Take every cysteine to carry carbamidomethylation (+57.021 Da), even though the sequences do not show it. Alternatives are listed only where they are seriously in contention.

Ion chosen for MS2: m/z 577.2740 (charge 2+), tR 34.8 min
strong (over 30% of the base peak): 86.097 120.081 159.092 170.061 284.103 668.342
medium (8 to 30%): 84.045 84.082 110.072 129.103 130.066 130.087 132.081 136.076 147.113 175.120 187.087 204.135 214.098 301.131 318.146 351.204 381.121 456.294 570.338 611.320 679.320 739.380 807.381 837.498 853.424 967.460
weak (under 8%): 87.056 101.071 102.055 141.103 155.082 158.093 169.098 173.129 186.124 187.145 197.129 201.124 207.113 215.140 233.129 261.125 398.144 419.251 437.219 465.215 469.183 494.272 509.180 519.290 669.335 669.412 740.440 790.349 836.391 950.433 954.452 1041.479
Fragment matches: 147.113 y1 +K, 204.135 y2 +G, 351.204 y3 +F, 611.320 y5 +PY, 668.342 y6 +G, 739.380 y7 +A, 853.424 y8 +N, 967.460 y9 +N, 301.131 b2 +WN, 129.103 y1-H2O, 130.087 y1-NH3, 186.124 y2-H2O, 836.391 y8-NH3, 284.103 b2-NH3, 398.144 b3-NH3, 469.183 b4-NH3, 155.082 internal GP, 233.129 internal PY-CO, 261.125 internal PY, 318.146 internal GPY, 465.215 internal GPYF, 84.082 imm K-NH3, 87.056 imm N, 120.081 imm F, 136.076 imm Y, 159.092 imm W
Candidate: WNNAGPYFGK, 0.99
PTMs: none
Elemental formula: C55H72N14O14
Precursor mass error: -1.6 ppm
Matched intensity: 55%
Bonds covered: 8 of 9
Measured neutral mass: 1152.533 Da

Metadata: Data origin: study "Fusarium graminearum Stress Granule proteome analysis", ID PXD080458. Species sampled: Fusarium graminearum. Sample details: extract: stress granule-enriched fraction. Enzyme: trypsin. Analysis was carried out on Q Exactive.